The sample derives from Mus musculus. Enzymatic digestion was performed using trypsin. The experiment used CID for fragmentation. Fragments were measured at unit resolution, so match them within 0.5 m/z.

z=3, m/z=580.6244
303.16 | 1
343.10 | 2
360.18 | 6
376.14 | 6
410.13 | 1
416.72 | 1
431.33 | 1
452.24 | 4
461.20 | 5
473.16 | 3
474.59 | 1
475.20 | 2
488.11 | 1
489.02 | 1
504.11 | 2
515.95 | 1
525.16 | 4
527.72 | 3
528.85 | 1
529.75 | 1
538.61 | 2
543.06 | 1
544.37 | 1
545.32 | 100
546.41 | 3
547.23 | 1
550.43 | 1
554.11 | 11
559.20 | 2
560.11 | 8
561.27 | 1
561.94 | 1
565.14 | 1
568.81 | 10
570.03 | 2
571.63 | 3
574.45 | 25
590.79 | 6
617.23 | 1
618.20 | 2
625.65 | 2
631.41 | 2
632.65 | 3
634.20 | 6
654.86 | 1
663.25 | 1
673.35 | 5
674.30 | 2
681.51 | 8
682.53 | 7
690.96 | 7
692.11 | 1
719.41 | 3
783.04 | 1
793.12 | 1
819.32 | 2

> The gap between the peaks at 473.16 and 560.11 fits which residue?
A difference of 86.95 is observed; it matches serine (S), residue mass 87.03.

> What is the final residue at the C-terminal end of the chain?
It is arginine (R).

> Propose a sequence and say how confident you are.
(+229.16)-GFEEGTAQMSLGQR
Est. probability: 99%

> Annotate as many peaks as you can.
{"360.18": "y3", "473.16": "y4", "560.11": "y5", "819.32": "y7", "461.20": "b7(2+)", "590.79": "b9(2+)", "634.20": "b10(2+)", "545.32": "b3-18", "681.51": "b11-18(2+)", "574.45": "parent-18(3+)", "546.41": "b3-18+i", "561.27": "y5+i"}